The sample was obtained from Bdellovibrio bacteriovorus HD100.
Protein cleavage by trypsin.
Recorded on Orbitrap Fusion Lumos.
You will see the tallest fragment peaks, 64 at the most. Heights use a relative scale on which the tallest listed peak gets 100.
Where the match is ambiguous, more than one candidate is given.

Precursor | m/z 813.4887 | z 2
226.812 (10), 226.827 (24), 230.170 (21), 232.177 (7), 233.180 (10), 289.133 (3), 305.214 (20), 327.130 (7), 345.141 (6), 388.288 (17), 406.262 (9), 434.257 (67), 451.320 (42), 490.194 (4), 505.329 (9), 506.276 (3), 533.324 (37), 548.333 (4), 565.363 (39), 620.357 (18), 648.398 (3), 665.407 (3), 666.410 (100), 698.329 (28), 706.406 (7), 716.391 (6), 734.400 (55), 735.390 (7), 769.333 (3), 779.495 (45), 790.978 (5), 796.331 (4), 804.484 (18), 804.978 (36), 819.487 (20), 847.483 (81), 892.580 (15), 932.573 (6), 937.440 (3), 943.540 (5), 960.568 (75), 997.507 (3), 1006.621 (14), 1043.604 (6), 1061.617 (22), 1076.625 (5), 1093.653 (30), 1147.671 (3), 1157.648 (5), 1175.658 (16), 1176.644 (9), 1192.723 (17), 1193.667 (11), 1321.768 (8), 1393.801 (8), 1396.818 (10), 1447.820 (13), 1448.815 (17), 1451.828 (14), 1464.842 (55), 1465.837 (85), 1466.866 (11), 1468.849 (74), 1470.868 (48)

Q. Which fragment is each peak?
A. [(305.214, "intact tag"), (406.262, "a1"), (434.257, "b1"), (451.320, "y1"), (505.329, "a2"), (533.324, "b2"), (548.333, "y2-NH3"), (565.363, "y2"), (620.357, "b3"), (648.398, "y3-H2O"), (666.410, "y3"), (706.406, "a4"), (716.391, "b4-H2O"), (734.400, "b4"), (779.495, "y4"), (804.484, "precursor-H2O++"), (804.978, "precursor-NH3++"), (819.487, "a5"), (847.483, "b5"), (892.580, "y5"), (932.573, "a6"), (943.540, "b6-NH3"), (960.568, "b6"), (1006.621, "y6"), (1043.604, "b7-H2O"), (1061.617, "b7"), (1076.625, "y7-NH3"), (1093.653, "y7"), (1147.671, "a8"), (1157.648, "b8-H2O"), (1175.658, "b8"), (1192.723, "y8")]

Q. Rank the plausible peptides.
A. [+304.2071]-EVSNLITNK[+304.2071] - 99%